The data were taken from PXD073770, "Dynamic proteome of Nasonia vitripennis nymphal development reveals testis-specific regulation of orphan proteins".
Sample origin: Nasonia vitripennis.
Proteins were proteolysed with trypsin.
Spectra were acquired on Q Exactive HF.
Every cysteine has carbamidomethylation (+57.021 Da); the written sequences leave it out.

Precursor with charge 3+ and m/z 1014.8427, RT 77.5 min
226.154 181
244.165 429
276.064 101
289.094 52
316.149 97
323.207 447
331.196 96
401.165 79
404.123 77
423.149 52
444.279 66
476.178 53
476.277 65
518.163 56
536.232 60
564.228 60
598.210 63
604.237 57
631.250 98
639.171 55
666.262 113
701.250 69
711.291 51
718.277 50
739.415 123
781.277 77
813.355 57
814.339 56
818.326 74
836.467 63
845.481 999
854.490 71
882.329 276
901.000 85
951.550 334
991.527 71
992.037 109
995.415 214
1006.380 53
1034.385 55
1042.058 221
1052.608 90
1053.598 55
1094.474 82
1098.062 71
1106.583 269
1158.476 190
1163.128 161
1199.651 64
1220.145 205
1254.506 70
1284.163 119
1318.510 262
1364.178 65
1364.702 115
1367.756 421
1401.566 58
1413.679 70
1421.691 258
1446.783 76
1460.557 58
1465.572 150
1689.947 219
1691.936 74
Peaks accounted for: 244.165: y2 +PK, 331.196: y3 +S, 444.279: y4 +L, 854.490: y8, 951.550: y9 +P, 476.277: y9++, 1052.608: y10 +T, 1199.651: y11 +F, 1367.756: y13 +PA, 1689.947: y16 +PPK, 845.481: y16++, 991.527: y18++ +YE, 1042.058: y19++ +T, 1106.583: y20++ +E, 1163.128: y21++ +L, 1220.145: y22++ +N, 1284.163: y23++ +Q, 1364.178: y24++ +C, 1421.691: y25++ +D, 316.149: b3 +TVD, 476.178: b4 +C, 604.237: b5 +Q, 718.277: b6 +N, 226.154: y2-H2O, 739.415: y14-H2O++, 836.467: y16-H2O++, 901.000: y17-H2O++, 1098.062: y20-NH3++, 701.250: b6-NH3, 813.355: b7-H2O, 814.339: b7-NH3, 276.064: internal DC, 289.094: internal CQ, 323.207: internal PPK, 404.123: internal DCQ, 518.163: internal DCQN, 992.037: y18++ M+1
Best hit: TVDCQNLETYEPPKPAFTPPALELSPK
Chance of being right: 0.99
Chemical formula: C137H212N32O44S
Monoisotopic mass: 3041.5056 Da
Matched intensity: 70%
Bonds covered: 17 of 26
Protein's organism: Nasonia vitripennis
Neutral mass: 3041.506 Da